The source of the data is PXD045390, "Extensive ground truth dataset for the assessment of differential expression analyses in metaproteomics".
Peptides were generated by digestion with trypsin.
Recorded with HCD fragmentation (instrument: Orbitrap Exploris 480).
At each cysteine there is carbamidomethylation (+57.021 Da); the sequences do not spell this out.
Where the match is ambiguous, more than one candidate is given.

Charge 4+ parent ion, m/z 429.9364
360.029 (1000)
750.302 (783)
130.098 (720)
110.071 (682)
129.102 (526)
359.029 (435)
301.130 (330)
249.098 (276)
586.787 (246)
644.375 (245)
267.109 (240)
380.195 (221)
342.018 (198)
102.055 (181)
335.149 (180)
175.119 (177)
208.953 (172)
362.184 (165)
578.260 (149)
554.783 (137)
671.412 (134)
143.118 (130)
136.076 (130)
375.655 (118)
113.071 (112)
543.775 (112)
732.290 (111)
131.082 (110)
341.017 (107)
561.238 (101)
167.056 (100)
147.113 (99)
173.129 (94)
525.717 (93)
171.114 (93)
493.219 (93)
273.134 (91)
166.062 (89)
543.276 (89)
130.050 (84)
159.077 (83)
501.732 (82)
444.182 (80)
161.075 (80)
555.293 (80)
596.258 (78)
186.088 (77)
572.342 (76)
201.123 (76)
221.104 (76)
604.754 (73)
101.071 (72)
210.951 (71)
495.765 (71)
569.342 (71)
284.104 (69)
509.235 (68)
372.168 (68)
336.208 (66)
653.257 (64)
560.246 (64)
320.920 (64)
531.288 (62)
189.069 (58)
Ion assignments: a1 at 102.06, Imm-H at 110.07, Imm-Y at 136.08, y1 at 175.12, b2-18 at 249.10, b2 at 267.11, y2 at 335.15, b3-18 at 362.18, internal AYH at 372.17, y6^2 at 375.66, b3 at 380.20, y7^2 at 444.18, y4 at 493.22, b4 at 509.24, y8^2 at 525.72, y9^2 at 561.24, b5-18 at 578.26, y10^2 at 604.75, y5 at 653.26, y6-18 at 732.29, y6 at 750.30
Candidate: EHLESAYHPCGTCR [99%]
Theoretical neutral mass: 1715.7144 Da
Error: +1.2 ppm
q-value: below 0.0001